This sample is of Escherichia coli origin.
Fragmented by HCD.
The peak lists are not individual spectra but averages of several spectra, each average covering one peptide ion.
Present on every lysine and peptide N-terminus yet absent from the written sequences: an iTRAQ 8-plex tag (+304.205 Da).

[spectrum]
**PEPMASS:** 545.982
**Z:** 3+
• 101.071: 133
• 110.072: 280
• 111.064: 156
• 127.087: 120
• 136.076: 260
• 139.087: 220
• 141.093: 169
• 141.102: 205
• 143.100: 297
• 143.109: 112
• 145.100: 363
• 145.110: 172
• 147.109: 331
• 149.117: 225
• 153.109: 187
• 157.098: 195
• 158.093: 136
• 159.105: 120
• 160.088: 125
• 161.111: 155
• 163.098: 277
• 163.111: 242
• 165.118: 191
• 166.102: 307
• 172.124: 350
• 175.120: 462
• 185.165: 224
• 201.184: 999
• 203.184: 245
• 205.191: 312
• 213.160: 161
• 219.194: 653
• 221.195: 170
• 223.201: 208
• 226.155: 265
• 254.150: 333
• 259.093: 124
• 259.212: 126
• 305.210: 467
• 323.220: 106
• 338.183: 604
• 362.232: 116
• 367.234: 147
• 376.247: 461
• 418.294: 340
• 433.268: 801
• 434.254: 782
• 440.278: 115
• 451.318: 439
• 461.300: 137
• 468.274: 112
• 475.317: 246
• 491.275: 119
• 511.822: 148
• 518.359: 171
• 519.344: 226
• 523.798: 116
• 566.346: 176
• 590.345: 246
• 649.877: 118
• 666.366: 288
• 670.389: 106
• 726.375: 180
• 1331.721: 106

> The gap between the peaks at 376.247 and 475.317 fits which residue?
Gap: 99.070 | Match: valine (V) | Residue mass: 99.068

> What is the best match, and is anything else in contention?
* AVDKFEYR, probability 99%

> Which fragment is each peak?
ion	m/z
imm Y	136.076
y1-NH3	158.093
y1	175.120
cleaved tag	305.210
y2	338.183
b1	376.247
b2	475.317
b4++	511.822
y5++	523.798
b3	590.345
b6++	649.877

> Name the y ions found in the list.
y1, y2 and y5.

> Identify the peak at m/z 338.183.
m/z 338.183 = y2; the last 2 residues (YR), charge 1+.